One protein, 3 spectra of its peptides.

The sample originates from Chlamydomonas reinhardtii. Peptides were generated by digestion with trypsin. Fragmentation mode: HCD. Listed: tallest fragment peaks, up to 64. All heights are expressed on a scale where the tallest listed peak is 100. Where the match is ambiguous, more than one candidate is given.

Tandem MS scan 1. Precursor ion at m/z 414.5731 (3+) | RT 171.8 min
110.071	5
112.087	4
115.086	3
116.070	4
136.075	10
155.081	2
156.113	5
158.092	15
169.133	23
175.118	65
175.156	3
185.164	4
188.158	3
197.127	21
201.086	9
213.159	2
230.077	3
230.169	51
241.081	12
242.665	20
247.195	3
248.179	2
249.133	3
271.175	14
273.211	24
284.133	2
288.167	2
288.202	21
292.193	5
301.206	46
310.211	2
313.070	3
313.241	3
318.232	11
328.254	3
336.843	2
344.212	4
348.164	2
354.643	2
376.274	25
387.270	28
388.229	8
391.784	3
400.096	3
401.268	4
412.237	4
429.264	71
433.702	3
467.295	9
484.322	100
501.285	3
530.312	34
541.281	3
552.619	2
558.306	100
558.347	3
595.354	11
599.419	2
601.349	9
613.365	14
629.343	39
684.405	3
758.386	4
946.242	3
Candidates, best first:
1) [+229.1629]-AQEAEPVLR (firm)
Fragment assignments: imm R-NH3 at 112.087, y1-NH3 at 158.092, int. PV-CO at 169.133, y1 at 175.118, int. VL-CO at 185.164, int. PV at 197.127, int. EA at 201.086, int. VL at 213.159, intact tag at 230.169, y4^2 at 242.665, y2-NH3 at 271.175, a1 at 273.211, y2 at 288.202, b1 at 301.206, int. PVL at 310.211, y3 at 387.270, a2 at 401.268, b2-NH3 at 412.237, b2 at 429.264, y4-NH3 at 467.295, y4 at 484.322, a3 at 530.312, b3-NH3 at 541.281, b3 at 558.306, y5-H2O at 595.354, a4 at 601.349, y5 at 613.365, b4 at 629.343, y6 at 684.405, b5 at 758.386

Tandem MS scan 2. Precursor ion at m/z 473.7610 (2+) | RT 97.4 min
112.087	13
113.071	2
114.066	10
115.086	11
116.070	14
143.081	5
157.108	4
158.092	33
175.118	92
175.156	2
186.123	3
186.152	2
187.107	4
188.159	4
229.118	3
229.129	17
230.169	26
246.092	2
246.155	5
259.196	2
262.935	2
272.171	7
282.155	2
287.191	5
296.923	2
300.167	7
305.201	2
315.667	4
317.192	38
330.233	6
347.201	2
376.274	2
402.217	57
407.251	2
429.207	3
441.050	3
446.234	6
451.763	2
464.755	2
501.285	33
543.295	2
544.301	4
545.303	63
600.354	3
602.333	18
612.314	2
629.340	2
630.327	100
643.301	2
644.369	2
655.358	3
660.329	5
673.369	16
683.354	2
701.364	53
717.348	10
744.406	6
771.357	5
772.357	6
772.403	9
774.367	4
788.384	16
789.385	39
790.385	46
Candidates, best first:
1) [+229.1629]-GDVEAAR (firm)
Fragment assignments: imm R-NH3 at 112.087, int. AA-CO at 115.086, int. AA at 143.081, y1-H2O at 157.108, y1-NH3 at 158.092, y1 at 175.118, int. VE at 229.118, y2-NH3 at 229.129, intact tag at 230.169, y2 at 246.155, a1 at 259.196, b1 at 287.191, y3-NH3 at 300.167, y3 at 317.192, b2 at 402.217, y4-NH3 at 429.207, y4 at 446.234, p-H2O^2 at 464.755, b3 at 501.285, y5 at 545.303, a4 at 602.333, b4-H2O at 612.314, b4 at 630.327, y6-NH3 at 643.301, y6 at 660.329, a5 at 673.369, b5-H2O at 683.354, b5 at 701.364, a6 at 744.406, b6 at 772.403

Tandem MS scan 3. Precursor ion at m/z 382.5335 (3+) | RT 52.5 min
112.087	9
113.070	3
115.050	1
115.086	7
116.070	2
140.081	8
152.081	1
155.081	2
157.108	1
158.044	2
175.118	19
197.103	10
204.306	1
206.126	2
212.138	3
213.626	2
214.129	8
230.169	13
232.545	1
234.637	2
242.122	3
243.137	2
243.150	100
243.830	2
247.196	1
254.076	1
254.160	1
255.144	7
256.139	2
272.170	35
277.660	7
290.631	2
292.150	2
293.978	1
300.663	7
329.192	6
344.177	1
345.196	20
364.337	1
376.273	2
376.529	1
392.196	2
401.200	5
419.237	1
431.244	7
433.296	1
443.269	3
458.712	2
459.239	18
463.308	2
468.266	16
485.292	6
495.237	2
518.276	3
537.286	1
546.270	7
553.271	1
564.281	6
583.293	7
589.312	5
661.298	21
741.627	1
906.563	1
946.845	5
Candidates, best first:
1) [+229.1629]-DNSDGRPR (firm)
Fragment assignments: imm R-NH3 at 112.087, y1-H2O at 157.108, y1 at 175.118, y3-NH3^2 at 206.126, int. GR at 214.129, intact tag at 230.169, y4-NH3^2 at 234.637, y4^2 at 243.150, y2-H2O at 254.160, y2-NH3 at 255.144, y2 at 272.170, y5-NH3^2 at 292.150, y5^2 at 300.663, y6^2 at 344.177, b1 at 345.196, p-H2O^3 at 376.529, y7-H2O^2 at 392.196, y7^2 at 401.200, a2 at 431.244, b2 at 459.239, y4-NH3 at 468.266, y4 at 485.292, a3 at 518.276, b3 at 546.270, y5-NH3 at 583.293, b4 at 661.298

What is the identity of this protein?
AAA+ ATPase domain-containing protein (CHLRE_17g747247v5, A0A2K3CS49).